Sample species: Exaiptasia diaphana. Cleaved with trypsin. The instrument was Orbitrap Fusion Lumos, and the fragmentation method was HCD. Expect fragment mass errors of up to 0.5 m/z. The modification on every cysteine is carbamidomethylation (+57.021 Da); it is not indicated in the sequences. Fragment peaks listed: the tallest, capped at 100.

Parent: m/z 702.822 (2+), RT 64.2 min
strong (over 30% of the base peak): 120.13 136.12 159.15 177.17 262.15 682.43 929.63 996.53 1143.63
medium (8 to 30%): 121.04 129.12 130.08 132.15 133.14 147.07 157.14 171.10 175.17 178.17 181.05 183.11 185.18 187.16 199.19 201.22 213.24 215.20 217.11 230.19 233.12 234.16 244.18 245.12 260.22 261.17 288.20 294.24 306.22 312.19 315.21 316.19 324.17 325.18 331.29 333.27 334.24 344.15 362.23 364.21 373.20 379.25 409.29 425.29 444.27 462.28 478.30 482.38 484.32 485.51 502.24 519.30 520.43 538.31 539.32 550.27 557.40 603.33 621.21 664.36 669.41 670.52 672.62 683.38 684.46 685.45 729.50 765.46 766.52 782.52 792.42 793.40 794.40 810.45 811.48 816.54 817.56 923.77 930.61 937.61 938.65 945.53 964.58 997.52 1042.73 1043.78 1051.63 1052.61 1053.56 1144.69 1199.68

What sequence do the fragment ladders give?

The precursor sits at m/z 702.822 with charge 2+, so the neutral mass is 1403.629 Da.

y series from the C-terminal end, starting value H2O + H+ (19.018):
y1 147.07: +128.05 = K/Q
y2 333.27: +186.20 = W
y3 462.28: +129.01 = E
y4 519.30: +57.02 = G
y5 682.43: +163.13 = Y
y6 810.45: +128.02 = K/Q
y7 996.53: +186.08 = W
y8 1143.63: +147.10 = F
MH+ minus the last y ion: 261.01 = a mass that would fit C(+57.02) + T, or F + N, or M(+15.99) + N

b series, read from the N-terminus, beginning at a proton (1.007):
b2 262.15: +261.14 = a mass that would fit C(+57.02) + T, or F + N, or M(+15.99) + N
b3 409.29: +147.14 = F

These singly charged ions give only part of the sequence: {261.14}FW(K/Q)YGEW(K/Q).

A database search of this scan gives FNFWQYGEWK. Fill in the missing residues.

261.14: FN, 261.111 by calculation
Total: 1403.630 Da calculated, 1403.629 Da from the precursor.

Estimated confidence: high
Peak identities: 147.07 [y1 +K], 333.27 [y2 +W], 462.28 [y3 +E], 519.30 [y4 +G], 682.43 [y5 +Y], 810.45 [y6 +Q], 996.53 [y7 +W], 1143.63 [y8 +F], 262.15 [b2 +FN], 409.29 [b3 +F], 129.12 [y1-18], 315.21 [y2-18], 316.19 [y2-17], 444.27 [y3-18], 664.36 [y5-18], 792.42 [y6-18], 793.40 [y6-17], 244.18 [b2-18], 245.12 [b2-17], 234.16 [a2], 136.12 [immonium Y], 159.15 [immonium W], 520.43 [y4 iso1], 683.38 [y5 iso1], 794.40 [y6-17 iso1], 811.48 [y6 iso1], 997.52 [y7 iso1], 1144.69 [y8 iso1]